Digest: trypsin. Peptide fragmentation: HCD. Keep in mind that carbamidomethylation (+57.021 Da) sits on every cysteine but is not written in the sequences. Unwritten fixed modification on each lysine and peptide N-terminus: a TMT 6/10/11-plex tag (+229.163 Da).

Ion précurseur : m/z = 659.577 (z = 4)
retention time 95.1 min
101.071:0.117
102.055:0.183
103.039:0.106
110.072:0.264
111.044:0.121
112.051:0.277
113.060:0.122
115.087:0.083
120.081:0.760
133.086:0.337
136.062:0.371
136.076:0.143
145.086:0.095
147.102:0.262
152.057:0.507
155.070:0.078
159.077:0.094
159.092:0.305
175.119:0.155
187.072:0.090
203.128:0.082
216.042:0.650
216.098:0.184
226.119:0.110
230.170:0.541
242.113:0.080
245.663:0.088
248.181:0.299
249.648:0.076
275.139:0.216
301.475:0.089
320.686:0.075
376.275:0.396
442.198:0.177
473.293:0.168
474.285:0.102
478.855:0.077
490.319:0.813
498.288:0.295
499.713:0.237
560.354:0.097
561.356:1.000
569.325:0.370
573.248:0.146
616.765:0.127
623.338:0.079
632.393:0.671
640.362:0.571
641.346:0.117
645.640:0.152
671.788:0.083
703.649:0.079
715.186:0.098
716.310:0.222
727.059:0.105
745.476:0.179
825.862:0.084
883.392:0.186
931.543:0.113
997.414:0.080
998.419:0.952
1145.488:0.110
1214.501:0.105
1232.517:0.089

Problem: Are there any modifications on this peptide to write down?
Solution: Yes, list phosphorylation on Y6.

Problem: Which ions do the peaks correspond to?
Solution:
- y1, 376.275
- y2, 490.319
- y2^2+, 245.663
- y3, 561.356
- y4, 632.393
- y5, 745.476
- y7, 931.543
- b3, 498.288
- b4, 569.325
- b5, 640.362
- b6, 883.392
- b7, 998.419
- b8, 1145.488
- b9, 1232.517
- y2-17, 473.293
- b5-17, 623.338
- b9-18, 1214.501
- internal-TG, 159.077
- internal-GE, 187.072
- internal-SQ, 216.098
- imm Q, 101.071
- imm E, 102.055
- imm F, 120.081
- imm Y, 136.076
- imm Y(ph), 216.042
- cleaved tag, 230.170

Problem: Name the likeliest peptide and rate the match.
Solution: {"GPNAAY[Phospho]DFSQAATTGELAANK": "very strong"}

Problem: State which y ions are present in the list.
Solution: y1, y2, y3, y4, y5 and y7.

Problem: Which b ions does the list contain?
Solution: b3, b4, b5, b6, b7, b8 and b9.

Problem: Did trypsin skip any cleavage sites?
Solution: No missed cleavages.